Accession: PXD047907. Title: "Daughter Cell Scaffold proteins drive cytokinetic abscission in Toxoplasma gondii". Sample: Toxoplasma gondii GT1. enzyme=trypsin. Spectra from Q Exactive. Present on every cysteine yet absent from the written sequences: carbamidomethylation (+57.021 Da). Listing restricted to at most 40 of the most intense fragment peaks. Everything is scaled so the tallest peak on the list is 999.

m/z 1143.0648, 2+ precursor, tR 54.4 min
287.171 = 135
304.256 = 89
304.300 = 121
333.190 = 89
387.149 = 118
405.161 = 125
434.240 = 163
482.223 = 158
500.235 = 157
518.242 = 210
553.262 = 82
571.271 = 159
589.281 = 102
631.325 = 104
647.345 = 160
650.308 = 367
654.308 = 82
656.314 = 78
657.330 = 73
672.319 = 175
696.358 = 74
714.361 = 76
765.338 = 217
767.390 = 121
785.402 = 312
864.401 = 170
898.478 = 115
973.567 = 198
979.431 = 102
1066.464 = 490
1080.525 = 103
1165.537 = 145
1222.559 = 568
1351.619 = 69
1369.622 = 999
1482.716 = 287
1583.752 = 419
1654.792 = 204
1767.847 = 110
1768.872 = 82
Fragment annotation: 333.190: y2 +WK, 434.240: y3 +T, 650.308: y5 +SE, 765.338: y6 +D, 864.401: y7 +V, 979.431: y8 +D, 1066.464: y9 +S, 1165.537: y10 +V, 1222.559: y11 +G, 1369.622: y12 +F, 1482.716: y13 +I, 1583.752: y14 +T, 1654.792: y15 +A, 1767.847: y16 +L, 518.242: b5, 631.325: b6 +L, 1351.619: y12-H2O, 500.235: b5-H2O, 785.402: b8-H2O, 898.478: b9-H2O, 405.161: int(SSTE)
Suggested sequence: ISSTELATIFGVSDVDSETWK
Estimated probability: 0.99
PTMs: none
Explained intensity: 71%
Stretches of unproven order: I1-E5, S17-E18, W20-K21